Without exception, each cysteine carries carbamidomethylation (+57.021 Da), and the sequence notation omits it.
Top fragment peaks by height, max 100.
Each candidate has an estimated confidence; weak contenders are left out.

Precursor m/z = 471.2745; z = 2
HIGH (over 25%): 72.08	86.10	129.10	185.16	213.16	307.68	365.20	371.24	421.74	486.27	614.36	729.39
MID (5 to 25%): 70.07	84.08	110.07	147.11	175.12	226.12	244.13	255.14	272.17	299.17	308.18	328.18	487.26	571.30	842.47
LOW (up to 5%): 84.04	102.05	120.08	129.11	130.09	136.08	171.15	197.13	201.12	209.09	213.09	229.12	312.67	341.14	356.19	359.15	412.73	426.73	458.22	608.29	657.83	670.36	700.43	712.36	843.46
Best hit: VLDKDVPR
Estimated probability: 0.99
PTMs: none | Explained intensity: 84% | Bond coverage: 7 of 7
Fragment matches: 70.07 -> imm P | 72.08 -> imm V | 84.08 -> imm K-NH3 | 86.10 -> imm L/I | 129.11 -> imm R | 175.12 -> y1 | 185.16 -> a2 | 201.12 -> int. LD-CO | 213.16 -> b2 | 229.12 -> int. LD | 244.13 -> int. DK | 255.14 -> y2-NH3 | 272.17 -> y2 | 299.17 -> y5-NH3++ | 307.68 -> y5++ | 328.18 -> b3 | 356.19 -> y6-H2O++ | 365.20 -> y6++ | 371.24 -> y3 | 412.73 -> y7-H2O++ | 421.74 -> y7++ | 486.27 -> y4 | 614.36 -> y5 | 712.36 -> y6-NH3 | 729.39 -> y6 | 842.47 -> y7

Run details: Recorded for this sample: organism: Frankia alni; strain: ACN14a. Proteins were digested with trypsin. Measured on Q Exactive HF.